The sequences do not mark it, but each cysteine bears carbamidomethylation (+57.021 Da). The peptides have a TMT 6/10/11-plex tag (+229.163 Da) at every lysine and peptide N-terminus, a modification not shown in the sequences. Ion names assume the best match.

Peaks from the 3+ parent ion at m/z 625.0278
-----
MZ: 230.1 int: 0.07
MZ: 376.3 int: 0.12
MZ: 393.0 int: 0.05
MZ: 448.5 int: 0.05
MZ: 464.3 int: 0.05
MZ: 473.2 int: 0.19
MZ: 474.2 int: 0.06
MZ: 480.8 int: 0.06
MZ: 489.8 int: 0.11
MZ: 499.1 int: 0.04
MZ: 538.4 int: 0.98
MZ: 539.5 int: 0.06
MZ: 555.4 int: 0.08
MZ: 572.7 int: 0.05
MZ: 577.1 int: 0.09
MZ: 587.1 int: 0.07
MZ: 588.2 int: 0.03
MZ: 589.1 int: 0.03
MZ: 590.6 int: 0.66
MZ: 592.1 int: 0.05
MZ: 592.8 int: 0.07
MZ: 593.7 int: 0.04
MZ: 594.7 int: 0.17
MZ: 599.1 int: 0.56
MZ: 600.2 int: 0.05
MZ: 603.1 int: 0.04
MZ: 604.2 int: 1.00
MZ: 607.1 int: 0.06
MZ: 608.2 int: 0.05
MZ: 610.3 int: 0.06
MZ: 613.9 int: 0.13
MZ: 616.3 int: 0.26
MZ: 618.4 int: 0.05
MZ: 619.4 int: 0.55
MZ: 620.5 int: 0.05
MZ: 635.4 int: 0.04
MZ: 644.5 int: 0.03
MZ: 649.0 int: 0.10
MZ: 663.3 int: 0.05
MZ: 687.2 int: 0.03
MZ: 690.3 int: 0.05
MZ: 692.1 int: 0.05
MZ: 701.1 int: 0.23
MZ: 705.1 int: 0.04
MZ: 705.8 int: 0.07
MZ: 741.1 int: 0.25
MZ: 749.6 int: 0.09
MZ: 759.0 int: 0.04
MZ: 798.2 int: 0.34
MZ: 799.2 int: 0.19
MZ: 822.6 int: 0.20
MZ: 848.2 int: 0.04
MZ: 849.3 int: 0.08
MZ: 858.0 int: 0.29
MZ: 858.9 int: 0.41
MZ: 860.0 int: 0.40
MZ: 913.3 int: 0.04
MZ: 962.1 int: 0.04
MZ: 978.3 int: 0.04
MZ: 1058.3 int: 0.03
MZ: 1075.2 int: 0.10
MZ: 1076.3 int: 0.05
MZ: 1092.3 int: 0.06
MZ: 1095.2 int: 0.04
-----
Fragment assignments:
  376.3 y1
  393.0 b1
  473.2 y2
  474.2 y2 isotope
  538.4 b7²⁺
  577.1 b3
  587.1 y3
  588.2 y3 isotope
  592.1 y8²⁺
  649.0 y9²⁺
  690.3 b4
  701.1 y4
  705.1 y10²⁺
  741.1 y11²⁺
  749.6 b11²⁺
  798.2 y5
  799.2 y5 isotope
  913.3 y6
  1075.2 b7
  1076.3 b7 isotope
Assignment: YAILNRDPNNPK
How sure: high
Alternative assignments: none found
Mods: only the fixed ones
Molecular formula: C78[13C]8H139N21[15N]2O23
Precursor error: -0.4 ppm
Explained intensity: 33%
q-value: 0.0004

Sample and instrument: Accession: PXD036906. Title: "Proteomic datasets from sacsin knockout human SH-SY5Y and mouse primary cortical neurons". This sample is of Mus musculus origin. The protein sample was treated with trypsin for digestion. Ion dissociation was performed by CID. Fragments were measured at unit resolution, so match them within 0.5 m/z.